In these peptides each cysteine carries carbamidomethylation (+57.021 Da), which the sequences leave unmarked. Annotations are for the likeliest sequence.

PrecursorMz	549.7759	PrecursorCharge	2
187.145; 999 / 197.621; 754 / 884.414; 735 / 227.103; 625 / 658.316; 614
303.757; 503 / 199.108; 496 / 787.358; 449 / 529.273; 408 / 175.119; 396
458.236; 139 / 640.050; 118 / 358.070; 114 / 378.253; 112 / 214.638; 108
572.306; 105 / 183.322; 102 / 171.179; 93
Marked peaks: 175.119 y_1; 187.145 a_2; 199.108 int(PE-CO); 227.103 int(PE); 458.236 y_4; 529.273 y_5; 658.316 y_6; 787.358 y_7; 884.414 y_8
Peptide candidates:
1. TLPEEAGPER (prob. 0.99)
Chemical formula: C46H75N13O18
Intensity explained: 71%
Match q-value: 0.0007
Source protein: von Willebrand factor A domain-containing protein 1 (VWA1, A0A9L0SYE1)
Observed mass: 1097.537 Da
Order not fixed by the main ion series: T1-L2, G7-E9

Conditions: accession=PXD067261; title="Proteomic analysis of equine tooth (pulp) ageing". The material is from Equus caballus. Digest: trypsin. The instrument was Q Exactive HF.